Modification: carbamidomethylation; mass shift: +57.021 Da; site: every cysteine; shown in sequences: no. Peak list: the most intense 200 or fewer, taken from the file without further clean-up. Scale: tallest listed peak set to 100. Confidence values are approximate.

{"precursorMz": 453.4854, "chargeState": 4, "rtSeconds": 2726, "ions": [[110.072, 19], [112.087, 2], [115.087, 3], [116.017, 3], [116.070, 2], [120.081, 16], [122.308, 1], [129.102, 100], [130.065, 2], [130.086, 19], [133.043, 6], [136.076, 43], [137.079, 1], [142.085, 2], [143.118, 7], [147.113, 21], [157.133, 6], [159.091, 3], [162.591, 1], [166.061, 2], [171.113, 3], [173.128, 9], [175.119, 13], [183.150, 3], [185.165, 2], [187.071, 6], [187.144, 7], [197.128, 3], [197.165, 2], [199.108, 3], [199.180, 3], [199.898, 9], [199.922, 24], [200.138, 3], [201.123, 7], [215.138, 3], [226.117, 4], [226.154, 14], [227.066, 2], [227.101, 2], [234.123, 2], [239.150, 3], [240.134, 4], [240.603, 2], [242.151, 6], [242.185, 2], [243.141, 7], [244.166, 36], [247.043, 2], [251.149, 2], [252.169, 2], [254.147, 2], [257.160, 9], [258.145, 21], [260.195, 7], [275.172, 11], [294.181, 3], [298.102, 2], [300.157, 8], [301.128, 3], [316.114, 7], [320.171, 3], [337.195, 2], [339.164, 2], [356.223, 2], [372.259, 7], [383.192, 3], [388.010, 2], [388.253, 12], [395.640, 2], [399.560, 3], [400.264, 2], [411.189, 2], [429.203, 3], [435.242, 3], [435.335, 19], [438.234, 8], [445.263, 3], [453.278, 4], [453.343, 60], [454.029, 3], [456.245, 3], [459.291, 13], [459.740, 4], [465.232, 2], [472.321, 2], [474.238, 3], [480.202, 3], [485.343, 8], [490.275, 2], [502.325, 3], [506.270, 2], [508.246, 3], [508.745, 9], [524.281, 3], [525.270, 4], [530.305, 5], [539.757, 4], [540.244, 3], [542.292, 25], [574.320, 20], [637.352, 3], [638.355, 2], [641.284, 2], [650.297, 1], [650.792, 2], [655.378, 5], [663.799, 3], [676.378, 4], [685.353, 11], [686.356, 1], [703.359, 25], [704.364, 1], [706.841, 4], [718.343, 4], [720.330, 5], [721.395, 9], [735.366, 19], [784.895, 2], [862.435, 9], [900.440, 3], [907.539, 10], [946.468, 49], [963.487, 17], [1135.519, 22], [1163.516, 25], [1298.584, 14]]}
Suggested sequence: RYCVRPNCGYLKPK
Certainty: 99%
PTMs: only the fixed ones
Calculated mass: 1809.9131 Da
Bonds covered: 9 of 13
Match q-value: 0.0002
From protein: Vesicle-associated membrane protein-associated protein B (409934, A0A7M7R435)
Residues: 52-65
Measured neutral mass: 1809.912 Da
Interpreted peaks:
m/z 129.102: y1-18
m/z 946.468: b7
m/z 136.076: immonium Y
m/z 244.166: y2
m/z 1163.516: b9
m/z 1135.519: a9
m/z 147.113: y1
m/z 735.366: b5
m/z 130.086: y1-17
m/z 226.154: y2-18
m/z 485.343: y4
m/z 372.259: y3
m/z 133.043: immonium C(cam)
m/z 720.330: b11^2+
m/z 718.343: b5-17
m/z 480.202: b3
m/z 320.171: b2
m/z 663.799: b10^2+
m/z 465.232: b7-17^2+
m/z 240.603: b3^2+
m/z 112.087: immonium R-17
m/z 137.079: immonium Y isotope
Likely interfering peptide: NKLEGLEDALQK [z=3] - y2 275.172, y3 388.253, y4 459.291, b5 542.292, y5 574.320, b6 655.378, y6 703.359

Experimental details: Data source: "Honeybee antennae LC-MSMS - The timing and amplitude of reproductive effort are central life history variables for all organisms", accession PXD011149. Species of origin: Apis mellifera. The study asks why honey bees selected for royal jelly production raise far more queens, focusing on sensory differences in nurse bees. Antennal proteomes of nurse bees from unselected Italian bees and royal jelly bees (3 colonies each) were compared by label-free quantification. Nurse bee antennae homogenized in liquid nitrogen, urea/thiourea/CHAPS lysis, trypsin digestion, high pH reversed-phase fractionation into 7 fractions; nano-LC-MS/MS on Q Exactive HF with EASY-nLC 1200; label-free quantification in PEAKS. Proteins were digested with trypsin.